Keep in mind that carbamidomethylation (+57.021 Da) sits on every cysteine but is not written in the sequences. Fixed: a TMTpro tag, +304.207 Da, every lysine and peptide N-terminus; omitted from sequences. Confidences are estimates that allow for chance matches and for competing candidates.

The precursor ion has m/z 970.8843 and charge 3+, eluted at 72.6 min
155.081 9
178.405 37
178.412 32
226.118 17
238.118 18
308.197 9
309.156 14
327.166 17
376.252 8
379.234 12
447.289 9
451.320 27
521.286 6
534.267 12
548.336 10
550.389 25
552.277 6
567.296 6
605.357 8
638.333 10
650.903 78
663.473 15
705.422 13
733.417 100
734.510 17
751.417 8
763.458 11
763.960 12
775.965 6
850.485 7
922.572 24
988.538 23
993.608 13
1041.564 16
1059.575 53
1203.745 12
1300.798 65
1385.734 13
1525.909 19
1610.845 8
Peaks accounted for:
  451.320 y1 +K
  550.389 y2 +V
  663.473 y3 +I
  734.510 y4 +A
  922.572 y6 +GM
  993.608 y7 +A
  1203.745 y9 +PL
  1300.798 y10 +P
  650.903 y10^2
  1525.909 y13 +PGA
  763.458 y13^2
  376.252 b1 +A
  447.289 b2 +A
  548.336 b3 +T
  605.357 b4 +G
  733.417 b5 +Q
  988.538 b8 +PGT
  1059.575 b9 +A
  1385.734 b13
  1610.845 b16 +PGA
  1041.564 b9-H2O
  705.422 a5
  155.081 int(PG)
  226.118 int(QP)
  308.197 int(PPL)
  327.166 int(PGTA)
  379.234 int(APPL)
  567.296 int(PPLAGM)
  763.960 y13^2 iso1
Suggested sequence: AATGQPGTAPAGTPGAPPLAGMAIVK
ID confidence: 0.99
Intensity explained: 80% | Bond coverage: 16 of 25 | Measured neutral mass: 2909.631 Da

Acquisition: The sample was taken from Homo sapiens. Conditions of this sample: strain: HCT116; material: cell lysate; extract: soluble fraction after 48-58 °C heat gradient; multiplexed treatments: water control, O-acetyl-ADP-ribose, ADP-ribose, nicotinamide, NAD, AMP (1 mM each). The digesting enzyme was trypsin. Fragmentation: HCD; instrument: Orbitrap Fusion Lumos.